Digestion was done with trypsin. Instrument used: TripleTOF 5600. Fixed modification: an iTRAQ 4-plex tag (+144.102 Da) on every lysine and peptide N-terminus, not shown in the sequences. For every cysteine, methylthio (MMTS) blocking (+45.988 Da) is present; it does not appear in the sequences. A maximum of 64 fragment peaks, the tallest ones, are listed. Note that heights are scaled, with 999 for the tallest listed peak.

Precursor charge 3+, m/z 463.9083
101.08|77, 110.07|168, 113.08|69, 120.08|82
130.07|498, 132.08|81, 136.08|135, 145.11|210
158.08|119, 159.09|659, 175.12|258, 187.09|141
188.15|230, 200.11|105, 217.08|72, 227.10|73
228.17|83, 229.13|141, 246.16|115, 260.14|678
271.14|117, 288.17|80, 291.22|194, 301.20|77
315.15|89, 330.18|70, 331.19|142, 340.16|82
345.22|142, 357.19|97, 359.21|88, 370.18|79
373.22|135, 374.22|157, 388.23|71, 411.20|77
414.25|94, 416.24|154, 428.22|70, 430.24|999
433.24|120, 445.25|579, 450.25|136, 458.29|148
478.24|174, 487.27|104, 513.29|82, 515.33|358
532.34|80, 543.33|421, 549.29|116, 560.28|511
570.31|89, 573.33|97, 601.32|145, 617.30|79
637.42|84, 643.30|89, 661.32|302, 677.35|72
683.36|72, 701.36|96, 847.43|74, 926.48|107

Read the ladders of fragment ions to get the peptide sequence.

In neutral form, the 3+ precursor at m/z 463.9083 has a mass of 1388.703 Da.

In the y series, reading runs from the C-terminus and begins at water plus a proton (19.018):
y1 175.12: +156.10 = R
y2 246.16: +71.04 = A
y3 374.22: +128.06 = Q
y4 445.25: +71.03 = A
y5 560.28: +115.03 = D
y6 661.32: +101.04 = T
Final y -> MH+: 728.39 = an unassigned stretch

Reading the b ions from the N-terminus, with a proton (1.007) as the start:
b1 260.14: +259.13 = D with the terminal +144.10
b2 373.22: +113.08 = L/I
b3 430.24: +57.02 = G
b4 543.33: +113.09 = L/I

Across the two ladders, b 543.33 to the complement of y 661.32: 186.07 = W

The matching peptide is DLGIWTDAQAR; 1388.717 Da is its calculated mass. The ladders do not distinguish L from I.

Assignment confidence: 0.99
Labelled peaks: cleaved tag = 145.11, immonium W = 159.09, y1 = 175.12, int(TD) = 217.08, y2-NH3 = 229.13, y2 = 246.16, b1 = 260.14, a2 = 345.22, y3-NH3 = 357.19, b2 = 373.22, y3 = 374.22, y4-NH3 = 428.22, b3 = 430.24, y4 = 445.25, a4 = 515.33, b4 = 543.33, y5 = 560.28, y6-H2O = 643.30, y6 = 661.32